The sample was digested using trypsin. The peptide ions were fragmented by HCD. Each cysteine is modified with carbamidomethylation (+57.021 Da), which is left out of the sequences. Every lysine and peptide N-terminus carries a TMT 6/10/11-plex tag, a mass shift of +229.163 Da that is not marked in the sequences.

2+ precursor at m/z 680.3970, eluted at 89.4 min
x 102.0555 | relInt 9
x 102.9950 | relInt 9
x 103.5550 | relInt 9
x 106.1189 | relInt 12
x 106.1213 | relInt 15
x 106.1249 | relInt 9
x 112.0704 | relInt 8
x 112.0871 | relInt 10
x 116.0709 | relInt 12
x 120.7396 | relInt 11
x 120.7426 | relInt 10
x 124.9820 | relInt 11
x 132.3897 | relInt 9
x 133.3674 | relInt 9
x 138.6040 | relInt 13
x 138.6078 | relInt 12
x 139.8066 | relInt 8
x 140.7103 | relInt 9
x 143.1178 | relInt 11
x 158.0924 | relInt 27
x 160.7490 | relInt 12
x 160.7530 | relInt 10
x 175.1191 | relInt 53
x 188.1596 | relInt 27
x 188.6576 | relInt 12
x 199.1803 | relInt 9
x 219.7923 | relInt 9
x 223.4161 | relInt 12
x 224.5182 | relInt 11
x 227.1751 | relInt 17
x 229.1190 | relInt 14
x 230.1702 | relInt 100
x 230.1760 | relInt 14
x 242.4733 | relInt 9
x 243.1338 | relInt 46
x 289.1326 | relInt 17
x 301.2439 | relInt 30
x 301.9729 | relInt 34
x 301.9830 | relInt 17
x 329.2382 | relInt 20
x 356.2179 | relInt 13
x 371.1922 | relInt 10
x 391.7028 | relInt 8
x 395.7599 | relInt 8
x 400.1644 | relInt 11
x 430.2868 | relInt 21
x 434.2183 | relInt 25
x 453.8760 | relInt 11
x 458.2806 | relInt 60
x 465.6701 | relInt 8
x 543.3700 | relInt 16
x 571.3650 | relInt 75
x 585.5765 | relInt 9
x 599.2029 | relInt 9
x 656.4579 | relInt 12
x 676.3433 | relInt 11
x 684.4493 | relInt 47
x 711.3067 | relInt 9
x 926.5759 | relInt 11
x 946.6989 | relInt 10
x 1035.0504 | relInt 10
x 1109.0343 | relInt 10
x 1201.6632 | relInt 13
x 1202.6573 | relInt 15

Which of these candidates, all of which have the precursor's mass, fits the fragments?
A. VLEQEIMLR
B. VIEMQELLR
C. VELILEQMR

The answer is C. Totals of matched b and y ions: 3 for A, 3 for B and 8 for C.

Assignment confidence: 99%
Fragment matches:
whole tag: 230.1702
b3: 571.3650
b2: 458.2806
y1: 175.1191
b4: 684.4493
a1: 301.2439
y1-NH3: 158.0924
y3: 434.2183
a2: 430.2868
b1: 329.2382
y2-NH3: 289.1326
a3: 543.3700
int. ELI: 356.2179
a4: 656.4579
b6: 926.5759
y5: 676.3433
int. LEQ: 371.1922
immonium R-NH3: 112.0871
immonium E: 102.0555